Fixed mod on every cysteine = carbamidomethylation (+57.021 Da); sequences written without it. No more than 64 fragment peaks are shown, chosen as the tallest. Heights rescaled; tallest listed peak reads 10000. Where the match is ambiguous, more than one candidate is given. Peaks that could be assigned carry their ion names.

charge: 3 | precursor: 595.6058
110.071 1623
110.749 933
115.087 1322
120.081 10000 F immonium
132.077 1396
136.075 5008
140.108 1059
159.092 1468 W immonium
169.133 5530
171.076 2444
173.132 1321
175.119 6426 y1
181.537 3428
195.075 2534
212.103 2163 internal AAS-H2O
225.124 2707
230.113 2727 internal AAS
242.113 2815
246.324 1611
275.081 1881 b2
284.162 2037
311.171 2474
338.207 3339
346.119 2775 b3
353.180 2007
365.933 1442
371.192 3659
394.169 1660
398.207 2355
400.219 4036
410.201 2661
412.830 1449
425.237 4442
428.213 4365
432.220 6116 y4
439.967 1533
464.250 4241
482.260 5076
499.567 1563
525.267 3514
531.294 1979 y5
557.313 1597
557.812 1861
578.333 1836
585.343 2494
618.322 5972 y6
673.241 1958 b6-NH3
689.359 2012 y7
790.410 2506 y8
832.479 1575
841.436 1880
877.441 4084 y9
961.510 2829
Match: NCAASWAFSTASVAADR
Probability correct: 0.99
Theoretical neutral mass: 1783.7948 Da; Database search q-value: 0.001; Source protein: Tubulointerstitial nephritis antigen-like (Tinag, Q9WUR0); Taxon: Mus musculus; Neutral mass: 1783.796 Da

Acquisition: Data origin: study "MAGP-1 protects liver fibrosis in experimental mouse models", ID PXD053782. This one is from Mus musculus. Sample conditions: material: liver extracellular matrix scaffold; genotype: wild type (Mfap2+/+ littermate); treatment: carbon tetrachloride (CCl4) injection; time: 8 weeks of CCl4; extract: decellularized insoluble matrix, in-solution digest. enzyme=trypsin. MS/MS on LTQ Orbitrap Elite, fragmentation by HCD.